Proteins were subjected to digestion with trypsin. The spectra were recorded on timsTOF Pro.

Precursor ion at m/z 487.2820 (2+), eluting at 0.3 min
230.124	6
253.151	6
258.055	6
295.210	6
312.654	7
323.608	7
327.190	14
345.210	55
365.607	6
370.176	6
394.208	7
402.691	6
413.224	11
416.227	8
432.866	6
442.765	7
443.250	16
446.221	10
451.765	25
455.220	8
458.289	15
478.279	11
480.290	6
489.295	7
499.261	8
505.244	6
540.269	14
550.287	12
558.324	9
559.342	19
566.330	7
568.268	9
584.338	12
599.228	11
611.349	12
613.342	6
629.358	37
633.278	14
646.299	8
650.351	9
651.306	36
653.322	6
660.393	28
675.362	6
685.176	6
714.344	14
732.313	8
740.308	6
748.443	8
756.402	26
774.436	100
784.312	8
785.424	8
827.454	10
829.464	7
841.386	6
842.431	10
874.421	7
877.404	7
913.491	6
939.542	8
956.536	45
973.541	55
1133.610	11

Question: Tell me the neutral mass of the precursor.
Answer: 972.549 Da, found by subtracting 1.00728 from the m/z and multiplying the difference by 2.

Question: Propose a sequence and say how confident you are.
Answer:
  AKNTTIPTK | 99%

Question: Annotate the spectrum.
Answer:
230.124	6 ?
253.151	6 ?
258.055	6 ?
295.210	6 ?
312.654	7 ?
323.608	7 ?
327.190	14 ?
345.210	55 y3
365.607	6 ?
370.176	6 ?
394.208	7 ?
402.691	6 ?
413.224	11 ?
416.227	8 ?
432.866	6 ?
442.765	7 y8-H2O²⁺
443.250	16 y8-NH3²⁺
446.221	10 ?
451.765	25 y8²⁺
455.220	8 ?
458.289	15 y4
478.279	11 prec-H2O²⁺
480.290	6 ?
489.295	7 ?
499.261	8 ?
505.244	6 ?
540.269	14 ?
550.287	12 ?
558.324	9 ?
559.342	19 y5
566.330	7 ?
568.268	9 ?
584.338	12 ?
599.228	11 ?
611.349	12 b6-H2O
613.342	6 ?
629.358	37 b6
633.278	14 ?
646.299	8 ?
650.351	9 ?
651.306	36 ?
653.322	6 ?
660.393	28 y6
675.362	6 ?
685.176	6 ?
714.344	14 ?
732.313	8 ?
740.308	6 ?
748.443	8 ?
756.402	26 ?
774.436	100 y7
784.312	8 ?
785.424	8 ?
827.454	10 b8
829.464	7 ?
841.386	6 ?
842.431	10 ?
874.421	7 ?
877.404	7 ?
913.491	6 ?
939.542	8 ?
956.536	45 ?
973.541	55 ?
1133.610	11 ?

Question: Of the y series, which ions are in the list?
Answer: y3, y4, y5, y6, y7 and y8.

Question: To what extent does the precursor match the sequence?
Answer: The calculated value is m/z 487.2875, and the resulting error is -11.2 ppm.

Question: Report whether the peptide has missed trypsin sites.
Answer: Yes: after K2 (1 in all).